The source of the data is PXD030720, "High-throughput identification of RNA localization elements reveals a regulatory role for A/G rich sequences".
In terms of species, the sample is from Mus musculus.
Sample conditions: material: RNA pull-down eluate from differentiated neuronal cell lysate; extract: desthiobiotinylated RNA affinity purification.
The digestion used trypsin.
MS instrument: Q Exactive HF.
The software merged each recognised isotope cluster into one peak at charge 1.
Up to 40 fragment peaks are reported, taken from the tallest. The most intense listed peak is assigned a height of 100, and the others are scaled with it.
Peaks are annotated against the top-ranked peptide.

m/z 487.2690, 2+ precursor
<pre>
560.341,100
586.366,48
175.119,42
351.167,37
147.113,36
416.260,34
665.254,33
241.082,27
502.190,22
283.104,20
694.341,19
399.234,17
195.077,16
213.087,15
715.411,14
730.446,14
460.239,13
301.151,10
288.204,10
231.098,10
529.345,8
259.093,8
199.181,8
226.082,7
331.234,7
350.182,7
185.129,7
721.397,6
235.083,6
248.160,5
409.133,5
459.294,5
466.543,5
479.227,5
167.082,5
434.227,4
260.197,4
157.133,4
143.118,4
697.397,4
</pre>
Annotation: 147.113: y1 +K, 260.197: y2 +L, 331.234: y3 +A, 459.294: y4 +Q, 560.341: y5 +T, 730.446: y7 +GI, 226.082: b2-H2O, 283.104: b3-H2O, 301.151: int(TQA)
Call: ENGITQALK (prob. 99%)
PTMs: none | Calculated monoisotopic mass: 972.5240 Da | Precursor mass error: -0.6 ppm | Explained intensity: 31% | Bonds covered: 6 of 8 | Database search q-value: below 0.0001 | Protein match: G patch domain-containing protein 4 (Gpatch4, Q3TFK5) | Organism: Mus musculus | Order not shown by the fragments: E1-N2, G3-I4